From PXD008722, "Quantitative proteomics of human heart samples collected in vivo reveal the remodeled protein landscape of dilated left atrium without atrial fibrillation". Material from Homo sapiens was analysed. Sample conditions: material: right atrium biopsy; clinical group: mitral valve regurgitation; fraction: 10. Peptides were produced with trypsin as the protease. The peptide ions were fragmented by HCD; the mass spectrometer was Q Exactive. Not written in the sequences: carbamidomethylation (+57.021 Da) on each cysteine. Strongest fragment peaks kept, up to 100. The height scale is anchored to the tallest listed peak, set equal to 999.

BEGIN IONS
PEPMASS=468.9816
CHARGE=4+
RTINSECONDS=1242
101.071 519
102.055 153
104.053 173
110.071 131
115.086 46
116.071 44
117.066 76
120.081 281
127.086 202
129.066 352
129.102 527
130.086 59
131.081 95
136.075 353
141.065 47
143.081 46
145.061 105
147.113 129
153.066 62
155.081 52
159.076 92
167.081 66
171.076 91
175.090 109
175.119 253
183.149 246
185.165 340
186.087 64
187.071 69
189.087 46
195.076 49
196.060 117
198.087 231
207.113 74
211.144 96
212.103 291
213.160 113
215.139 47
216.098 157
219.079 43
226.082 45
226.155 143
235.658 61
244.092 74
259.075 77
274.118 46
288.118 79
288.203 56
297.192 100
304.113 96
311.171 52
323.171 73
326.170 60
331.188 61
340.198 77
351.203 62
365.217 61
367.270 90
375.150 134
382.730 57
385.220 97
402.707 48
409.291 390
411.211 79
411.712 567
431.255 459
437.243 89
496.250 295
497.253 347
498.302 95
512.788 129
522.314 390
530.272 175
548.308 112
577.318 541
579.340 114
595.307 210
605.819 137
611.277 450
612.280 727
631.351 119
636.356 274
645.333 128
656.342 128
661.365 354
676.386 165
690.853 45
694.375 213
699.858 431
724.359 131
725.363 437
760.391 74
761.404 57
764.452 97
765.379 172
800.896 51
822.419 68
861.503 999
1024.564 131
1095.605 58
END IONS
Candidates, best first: {"GAGSAMSTDAYPKNPHLR": "99%"}
Modifications: none
Elemental formula: C79H125N25O26S
Precursor mass error: +1.3 ppm
Intensity explained: 37%
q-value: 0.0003
Taxon: Homo sapiens
Neutral mass: 1871.897 Da
Residues whose order the peaks leave open: G1-A2, P15-H16
Assigned peaks: 101.071 a2; 104.053 imm. M; 110.071 imm. H; 129.066 b2; 136.075 imm. Y; 175.119 y1; 186.087 b3; 198.087 int(AGS-18); 216.098 int(AGS); 288.118 int(TDA); 288.203 y2; 304.113 int(STD); 340.198 int(PKN); 375.150 int(STDA); 382.730 y6^2; 431.255 y7^2; 512.788 y8^2; 522.314 y4; 548.308 y9^2; 605.819 y10^2; 636.356 y5; 656.342 y11^2; 690.853 y12-18^2; 699.858 y12^2; 764.452 y6; 765.379 y13^2; 800.896 y14^2; 861.503 y7; 1024.564 y8; 1095.605 y9
Probably co-isolated: GGPLDGTYR (2+), giving 212.103 b3; 496.250 y4; 611.277 y5; 724.359 y6